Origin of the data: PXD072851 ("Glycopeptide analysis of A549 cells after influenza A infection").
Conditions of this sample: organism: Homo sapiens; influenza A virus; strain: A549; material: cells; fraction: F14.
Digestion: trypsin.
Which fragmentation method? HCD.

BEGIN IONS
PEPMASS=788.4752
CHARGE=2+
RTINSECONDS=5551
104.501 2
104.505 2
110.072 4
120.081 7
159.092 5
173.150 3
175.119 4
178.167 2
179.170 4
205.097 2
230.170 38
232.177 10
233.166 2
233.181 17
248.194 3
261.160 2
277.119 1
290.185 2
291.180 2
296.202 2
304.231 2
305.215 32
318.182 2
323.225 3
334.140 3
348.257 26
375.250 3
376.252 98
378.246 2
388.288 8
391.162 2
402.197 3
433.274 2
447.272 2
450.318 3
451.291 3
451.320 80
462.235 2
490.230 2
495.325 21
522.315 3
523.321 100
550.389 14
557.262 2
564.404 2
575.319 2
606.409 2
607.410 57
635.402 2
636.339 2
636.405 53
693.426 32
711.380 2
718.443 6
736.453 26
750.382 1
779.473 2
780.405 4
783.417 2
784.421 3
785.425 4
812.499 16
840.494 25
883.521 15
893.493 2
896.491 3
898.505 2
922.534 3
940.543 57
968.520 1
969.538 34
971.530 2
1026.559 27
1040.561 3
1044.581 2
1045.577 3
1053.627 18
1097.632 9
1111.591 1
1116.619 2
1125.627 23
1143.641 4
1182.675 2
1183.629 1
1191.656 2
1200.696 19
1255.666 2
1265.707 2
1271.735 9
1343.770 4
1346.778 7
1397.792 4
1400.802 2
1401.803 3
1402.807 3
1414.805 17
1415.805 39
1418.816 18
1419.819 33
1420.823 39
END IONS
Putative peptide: [TMTpro]-AFIGFEGVK[TMTpro]
Match confidence: 99%
Molecular formula: C63[13C]14H120N12[15N]4O18; Mass error: +2.6 ppm; Bonds covered: 8 of 8; Source protein: Desmoplakin (DSP, P15924); Protein positions: 2694-2702; Species: Homo sapiens; Precursor neutral mass: 1574.936 Da
Interpreted peaks: y1 451.320 | y2 550.389 | y3 607.410 | y4 736.453 | y5 883.521 | y6 940.543 | y7 1053.627 | y8 1200.696 | b1 376.252 | b2 523.321 | b3 636.405 | b4 693.426 | b5 840.494 | b6 969.538 | b7 1026.559 | b8 1125.627 | y4-18 718.443 | y6-18 922.534 | y8-18 1182.675 | a1 348.257 | a2 495.325 | a5 812.499 | a8 1097.632 | parent-18^2 779.473 | GF internal 205.097 | FI-28 internal 233.166 | FI internal 261.160 | FE internal 277.119 | FIG internal 318.182 | GFE internal 334.140 | GFEG internal 391.162 | imm. F 120.081 | cleaved tag 305.215